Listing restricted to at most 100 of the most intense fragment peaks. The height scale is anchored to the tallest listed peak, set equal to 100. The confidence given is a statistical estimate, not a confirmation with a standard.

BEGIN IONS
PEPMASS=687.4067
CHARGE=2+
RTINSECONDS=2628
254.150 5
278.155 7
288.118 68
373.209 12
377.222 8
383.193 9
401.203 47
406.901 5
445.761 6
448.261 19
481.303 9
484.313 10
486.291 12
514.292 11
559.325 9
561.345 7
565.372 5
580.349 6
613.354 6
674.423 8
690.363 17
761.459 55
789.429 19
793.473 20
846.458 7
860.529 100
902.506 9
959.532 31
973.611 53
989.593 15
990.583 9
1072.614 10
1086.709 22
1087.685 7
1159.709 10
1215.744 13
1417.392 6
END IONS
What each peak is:
y2+ +MK: 278.155
y3+ +V: 377.222
y4+ +A: 448.261
y5+ +L: 561.345
y6+ +L: 674.423
y7+ +S: 761.459
y8+ +V: 860.529
y9+ +I: 973.611
y10+ +L: 1086.709
y11+ +E: 1215.744
b3+ +SAE: 288.118
b4+ +L: 401.203
b5+ +I: 514.292
b6+ +V: 613.354
b4-H2O+: 383.193
a4+: 373.209
a5+: 486.291
Best candidate: SAELIVSLLAVMK
P(correct): 0.99
PTMs: none; Molecular formula: C62H112N14O18S; Calculated monoisotopic mass: 1372.8000 Da; Error: -0.8 ppm; Share of listed intensity explained: 68%; Bonds covered: 10 of 12; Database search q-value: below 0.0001; Protein: Non-ribosomal peptide synthetase (MXAN_4296, Q1D4F2); Location: 590-602; Taxon: Myxococcus xanthus; Order not shown by the fragments: S1-A2, M12-K13

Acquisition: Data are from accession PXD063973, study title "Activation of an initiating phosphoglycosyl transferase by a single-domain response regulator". In terms of species, the sample is from Myxococcus xanthus DK 1622. Sample details: strain: DK1622 background; material: cells. Enzyme: trypsin. The instrument in this experiment was Orbitrap Exploris 480; ions were fragmented by HCD.